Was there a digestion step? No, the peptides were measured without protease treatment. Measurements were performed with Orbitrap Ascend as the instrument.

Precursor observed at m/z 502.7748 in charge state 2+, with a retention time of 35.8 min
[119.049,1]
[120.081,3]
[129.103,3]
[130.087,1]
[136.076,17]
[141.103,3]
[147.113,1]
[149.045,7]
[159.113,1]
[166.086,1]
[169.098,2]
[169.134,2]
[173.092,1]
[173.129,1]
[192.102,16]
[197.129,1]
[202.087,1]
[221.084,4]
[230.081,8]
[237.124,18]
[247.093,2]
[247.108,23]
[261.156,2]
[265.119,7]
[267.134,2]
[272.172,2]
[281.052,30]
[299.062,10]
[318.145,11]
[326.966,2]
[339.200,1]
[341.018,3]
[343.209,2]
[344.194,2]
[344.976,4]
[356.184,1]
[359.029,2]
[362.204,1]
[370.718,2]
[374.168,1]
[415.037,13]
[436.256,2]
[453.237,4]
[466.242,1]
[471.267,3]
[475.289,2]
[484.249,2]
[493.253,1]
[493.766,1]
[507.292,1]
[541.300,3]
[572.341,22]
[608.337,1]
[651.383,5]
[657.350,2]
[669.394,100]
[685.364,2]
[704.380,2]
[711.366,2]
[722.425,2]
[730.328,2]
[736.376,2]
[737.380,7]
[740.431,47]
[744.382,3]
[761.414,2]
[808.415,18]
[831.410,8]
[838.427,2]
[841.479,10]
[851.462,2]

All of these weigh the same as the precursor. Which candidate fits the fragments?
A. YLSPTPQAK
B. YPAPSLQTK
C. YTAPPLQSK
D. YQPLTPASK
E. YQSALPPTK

Select C (YTAPPLQSK). b and y ions matched to peaks: 2 for A, 2 for B, 9 for C, 2 for D and 2 for E.

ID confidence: 99%
Labelled peaks: 147.113: y1 +K, 362.204: y3 +QS, 475.289: y4 +L, 572.341: y5 +P, 669.394: y6 +P, 740.431: y7 +A, 370.718: y7²⁺, 841.479: y8 +T, 265.119: b2 +YT, 129.103: y1-H2O, 130.087: y1-NH3, 344.194: y3-H2O, 651.383: y6-H2O, 722.425: y7-H2O, 247.108: b2-H2O, 318.145: b3-H2O, 237.124: a2, 493.766: p-H2O²⁺, 141.103: internal AP-CO, 169.098: internal AP, 173.092: internal TA, 436.256: internal PPLQ, 136.076: imm Y